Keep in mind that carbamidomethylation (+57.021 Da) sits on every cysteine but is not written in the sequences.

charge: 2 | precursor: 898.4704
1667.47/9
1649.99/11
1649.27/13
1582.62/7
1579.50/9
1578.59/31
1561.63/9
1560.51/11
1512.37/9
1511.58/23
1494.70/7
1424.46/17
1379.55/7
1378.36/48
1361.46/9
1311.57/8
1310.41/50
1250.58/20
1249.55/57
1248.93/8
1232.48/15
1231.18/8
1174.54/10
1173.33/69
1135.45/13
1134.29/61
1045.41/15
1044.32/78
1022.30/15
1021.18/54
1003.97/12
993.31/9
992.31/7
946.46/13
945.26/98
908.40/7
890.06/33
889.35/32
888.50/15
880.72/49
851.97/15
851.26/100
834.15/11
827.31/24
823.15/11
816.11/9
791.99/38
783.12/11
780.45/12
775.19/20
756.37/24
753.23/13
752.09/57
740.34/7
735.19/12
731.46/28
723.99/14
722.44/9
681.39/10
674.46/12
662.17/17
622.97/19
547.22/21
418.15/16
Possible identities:
* AAAASNHEVGLLDETVAK, confident
Monoisotopic mass: 1794.9112 Da
Error: +8.4 ppm
Explained intensity: 80%
Cleavages seen: 15 of 17
Protein's organism: Trichococcus patagoniensis
Precursor neutral mass: 1794.926 Da
Order not fixed by the main ion series: A17-K18
Fragment assignments:
ion	m/z
b9	851.26
y9	945.26
y10	1044.32
y11	1173.33
b12	1134.29
b8	752.09
b13	1249.55
b11	1021.18
y12	1310.41
b14	1378.36
y15^2	791.99
precursor-18^2	889.35
b16	1578.59
y16^2	827.31
y14^2	756.37
y14	1511.58
y5	547.22
b13 13C	1250.58
y7	775.19
b7	622.97
y6	662.17
y13	1424.46
y4	418.15
y8	888.50
b13-17	1232.48
y10 13C	1045.41
b11 13C	1022.30
a8	723.99
b8 13C	753.23
b12 13C	1135.45
b8-17	735.19
b16-18	1560.51
a9	823.15
b9-17	834.15
b16-18 13C	1561.63
b14-17	1361.46
b16 13C	1579.50
y12 13C	1311.57
y15	1582.62
b15^2	740.34
y14-17	1494.70
b14 13C	1379.55
b10	908.40

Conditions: The sample originates from Trichococcus patagoniensis. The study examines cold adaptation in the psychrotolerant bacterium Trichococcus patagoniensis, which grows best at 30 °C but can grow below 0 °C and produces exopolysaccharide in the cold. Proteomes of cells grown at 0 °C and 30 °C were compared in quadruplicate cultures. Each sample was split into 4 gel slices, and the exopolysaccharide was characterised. Sample conditions: strain: DSM 18806T; material: cells; treatment: growth at 30 °C; extract: French press lysate, in-gel tryptic digest; fraction: gel slice b. Digest: trypsin. Instrument and fragmentation method: LTQ Orbitrap, CID. Expect fragment mass errors of up to 0.5 m/z.